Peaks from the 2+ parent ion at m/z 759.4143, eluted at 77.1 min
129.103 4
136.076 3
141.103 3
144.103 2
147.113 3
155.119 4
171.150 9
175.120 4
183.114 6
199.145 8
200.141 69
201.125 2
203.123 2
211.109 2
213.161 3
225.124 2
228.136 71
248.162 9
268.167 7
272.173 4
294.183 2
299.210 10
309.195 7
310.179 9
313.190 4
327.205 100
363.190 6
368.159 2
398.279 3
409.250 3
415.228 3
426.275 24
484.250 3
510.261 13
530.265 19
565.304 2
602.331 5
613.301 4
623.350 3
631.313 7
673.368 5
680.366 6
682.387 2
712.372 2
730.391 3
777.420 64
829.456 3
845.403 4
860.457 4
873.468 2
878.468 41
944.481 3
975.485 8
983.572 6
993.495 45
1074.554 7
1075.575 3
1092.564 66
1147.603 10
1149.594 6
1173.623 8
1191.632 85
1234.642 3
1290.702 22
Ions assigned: y1 +K 147.113, y2 +T 248.162, y3 +D 363.190, y4 +F 510.261, y5 +L 623.350, y6 +G 680.366, y7 +P 777.420, y8 +T 878.468, y9 +D 993.495, y10 +V 1092.564, y11 +V 1191.632, y12 +V 1290.702, b2 +NL 228.136, b3 +V 327.205, b4 +V 426.275, y1-H2O 129.103, y8-H2O 860.457, y9-H2O 975.485, y10-H2O 1074.554, y11-H2O 1173.623, b2-NH3 211.109, b3-H2O 309.195, b3-NH3 310.179, b4-NH3 409.250, a2 200.141, a3 299.210, a4 398.279, internal VV-CO 171.150, internal VV 199.145, internal LV 213.161, internal PGL 268.167, internal PGLFD 530.265, internal PGLFDT 631.313
Match: NLVVVDTPGLFDTK
Conf.: very strong
Modifications: none; Share of listed intensity explained: 87%; Backbone bonds with an ion: 12 of 13; Protein's organism: Mus musculus; Order not shown by the fragments: N1-L2

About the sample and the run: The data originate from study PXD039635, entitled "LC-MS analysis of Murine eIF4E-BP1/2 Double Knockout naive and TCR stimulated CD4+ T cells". The analysed material came from Mus musculus. The sample: material: CD4+ T cells. Enzyme: trypsin. Instrument used: Orbitrap Fusion.